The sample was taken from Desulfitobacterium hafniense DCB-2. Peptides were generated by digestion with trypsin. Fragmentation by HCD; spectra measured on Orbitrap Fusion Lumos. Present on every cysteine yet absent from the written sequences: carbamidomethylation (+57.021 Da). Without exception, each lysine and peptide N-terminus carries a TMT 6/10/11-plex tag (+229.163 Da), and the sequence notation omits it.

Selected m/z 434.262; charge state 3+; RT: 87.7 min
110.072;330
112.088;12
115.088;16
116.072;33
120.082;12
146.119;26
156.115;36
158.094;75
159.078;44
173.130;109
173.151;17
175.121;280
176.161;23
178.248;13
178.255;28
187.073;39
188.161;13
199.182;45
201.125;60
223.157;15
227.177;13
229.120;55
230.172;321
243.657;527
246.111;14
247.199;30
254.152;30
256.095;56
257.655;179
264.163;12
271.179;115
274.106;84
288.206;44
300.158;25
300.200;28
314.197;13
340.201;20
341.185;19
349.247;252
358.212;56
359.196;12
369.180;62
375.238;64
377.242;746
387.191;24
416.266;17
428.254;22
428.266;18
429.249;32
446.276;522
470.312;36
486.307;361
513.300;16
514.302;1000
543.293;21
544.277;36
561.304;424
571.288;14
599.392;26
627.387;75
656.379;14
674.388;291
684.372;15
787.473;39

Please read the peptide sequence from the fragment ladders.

At charge 3+, a precursor m/z of 434.262 gives a neutral mass of 1299.764 Da.

y series, read from the C-terminus, starting from water plus a proton (19.018):
y1 175.121: +156.103 = R
y2 288.206: +113.085 = L/I
y3 375.238: +87.032 = S
y4 446.276: +71.038 = A
y5 561.304: +115.028 = D
y6 674.388: +113.084 = L/I
y7 787.473: +113.085 = L/I
Intact peptide (MH+) less the final y ion: 513.30 = a gap that may be F + H, after taking off the terminal +229.16 (this step gives no order)

The b ions, taken from the N-terminus, build up from a proton (1.007):
b1 377.242: +376.235 = F with the terminal +229.16
b2 514.302: +137.060 = H
b3 627.387: +113.085 = L/I

matched_peptide = FHLLDASIR; calculated_mass = 1299.750 Da. Caveat: nothing in these steps tells L from I.

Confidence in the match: very strong, 99%
Peak labels:
175.121 → y1 +R
288.206 → y2 +I
375.238 → y3 +S
446.276 → y4 +A
561.304 → y5 +D
674.388 → y6 +L
787.473 → y7 +L
377.242 → b1 +F
514.302 → b2 +H
257.655 → b2++
627.387 → b3 +L
314.197 → b3++
428.254 → b5++ +LD
158.094 → y1-NH3
271.179 → y2-NH3
358.212 → y3-NH3
428.266 → y4-H2O
429.249 → y4-NH3
543.293 → y5-H2O
544.277 → y5-NH3
656.379 → y6-H2O
349.247 → a1
486.307 → a2
599.392 → a3
159.078 → int. AS
173.130 → int. SI-CO
187.073 → int. DA
199.182 → int. LL-CO
201.125 → int. SI
227.177 → int. LL
229.120 → int. LD
256.095 → int. DAS-H2O
274.106 → int. DAS
300.158 → int. LDA
387.191 → int. LDAS
110.072 → imm H
112.088 → imm R-NH3
120.082 → imm F
230.172 → tag ion